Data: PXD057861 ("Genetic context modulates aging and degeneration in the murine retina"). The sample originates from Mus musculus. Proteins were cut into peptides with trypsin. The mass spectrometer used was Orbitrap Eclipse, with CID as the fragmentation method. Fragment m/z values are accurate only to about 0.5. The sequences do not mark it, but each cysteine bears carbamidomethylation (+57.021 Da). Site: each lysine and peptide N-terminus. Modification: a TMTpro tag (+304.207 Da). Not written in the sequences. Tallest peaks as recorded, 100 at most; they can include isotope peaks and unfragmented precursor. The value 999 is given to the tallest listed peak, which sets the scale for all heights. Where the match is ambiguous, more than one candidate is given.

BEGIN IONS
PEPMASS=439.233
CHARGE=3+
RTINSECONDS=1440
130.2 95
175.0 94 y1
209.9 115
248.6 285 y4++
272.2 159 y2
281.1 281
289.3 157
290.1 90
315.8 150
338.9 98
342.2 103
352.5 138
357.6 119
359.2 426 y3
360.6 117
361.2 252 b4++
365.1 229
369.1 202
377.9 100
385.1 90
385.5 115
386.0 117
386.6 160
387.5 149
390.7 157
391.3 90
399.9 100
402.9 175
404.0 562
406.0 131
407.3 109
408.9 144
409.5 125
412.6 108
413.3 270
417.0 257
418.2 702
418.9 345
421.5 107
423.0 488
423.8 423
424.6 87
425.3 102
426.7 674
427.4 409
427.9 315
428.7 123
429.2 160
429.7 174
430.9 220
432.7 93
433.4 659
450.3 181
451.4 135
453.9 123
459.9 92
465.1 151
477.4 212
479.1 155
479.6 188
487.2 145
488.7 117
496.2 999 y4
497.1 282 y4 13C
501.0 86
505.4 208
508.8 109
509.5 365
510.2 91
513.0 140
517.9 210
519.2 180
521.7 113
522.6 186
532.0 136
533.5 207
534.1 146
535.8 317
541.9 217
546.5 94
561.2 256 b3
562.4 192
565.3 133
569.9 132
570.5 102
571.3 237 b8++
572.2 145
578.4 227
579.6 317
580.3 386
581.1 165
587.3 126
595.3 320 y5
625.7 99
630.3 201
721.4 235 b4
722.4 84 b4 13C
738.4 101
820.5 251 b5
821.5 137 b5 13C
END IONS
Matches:
1. GAQCVHSPR (prob. 99%)
Monoisotopic mass: 1314.6787 Da
Share of listed intensity explained: 20%
Cleavages seen: 6 of 8
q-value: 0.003
Stretches of unproven order: G1-Q3